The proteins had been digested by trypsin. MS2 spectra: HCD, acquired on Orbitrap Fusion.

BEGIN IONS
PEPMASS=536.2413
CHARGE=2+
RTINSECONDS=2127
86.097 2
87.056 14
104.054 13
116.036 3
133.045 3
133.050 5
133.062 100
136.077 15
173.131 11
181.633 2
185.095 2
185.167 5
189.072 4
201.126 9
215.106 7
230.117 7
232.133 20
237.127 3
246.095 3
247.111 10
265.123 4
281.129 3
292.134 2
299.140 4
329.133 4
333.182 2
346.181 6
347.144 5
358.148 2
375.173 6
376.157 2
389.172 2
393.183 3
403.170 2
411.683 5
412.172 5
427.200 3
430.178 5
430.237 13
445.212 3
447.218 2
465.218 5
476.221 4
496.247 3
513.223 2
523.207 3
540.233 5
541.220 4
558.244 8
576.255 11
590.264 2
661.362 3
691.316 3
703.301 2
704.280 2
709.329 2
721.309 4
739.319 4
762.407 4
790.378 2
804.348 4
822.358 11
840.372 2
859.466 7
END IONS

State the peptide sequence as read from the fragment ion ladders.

The precursor is at m/z 536.2413, its charge is 2+, and its neutral mass is 1070.468 Da.

In the y series, reading runs from the C-terminus and begins at water plus a proton (19.018):
y1 133.062: +114.044 = N
y2 232.133: +99.071 = V
y3 333.182: +101.049 = T
y4 496.247: +163.065 = Y
Remainder from the last y ion to MH+: 575.23 = residues left unassigned

The b series goes from the N-terminus, and its starting value is a proton (1.007):
b2 189.072: +188.065 = a gap that fits G + M, or S + T (order open)
b3 246.095: +57.023 = G
b4 347.144: +101.049 = T
b6 576.255: +229.111 = a gap that fits Q + T (order open)
b7 739.319: +163.064 = Y
b8 840.372: +101.053 = T
Last b ion to MH+ minus water: 213.09 = a gap that fits N + V (order open)

Putting the steps together: <188.065>GT<229.111>YTVN. This is not a full sequence.

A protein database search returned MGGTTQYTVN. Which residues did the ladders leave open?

188.065 Da is MG, whose residues add up to 188.062.
229.111 Da is TQ, whose residues add up to 229.106.
Calculated mass 1070.470 Da; observed 1070.468 Da.

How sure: 99%
Identified fragments: [(87.056, "N immonium"), (104.054, "M immonium"), (116.036, "y1-NH3+"), (133.062, "y1+"), (136.077, "Y immonium"), (173.131, "internal TV-CO"), (189.072, "b2+"), (201.126, "internal TV"), (215.106, "y2-NH3+"), (230.117, "internal TQ"), (232.133, "y2+"), (237.127, "internal YT-CO"), (246.095, "b3+"), (247.111, "internal YT-H2O"), (265.123, "internal YT"), (292.134, "internal QY"), (329.133, "b4-H2O+"), (333.182, "y3+"), (347.144, "b4+"), (375.173, "internal TQY-H2O"), (393.183, "internal TQY"), (430.178, "b5-H2O+"), (496.247, "y4+"), (558.244, "b6-H2O+"), (576.255, "b6+"), (721.309, "b7-H2O+"), (739.319, "b7+"), (822.358, "b8-H2O+"), (840.372, "b8+")]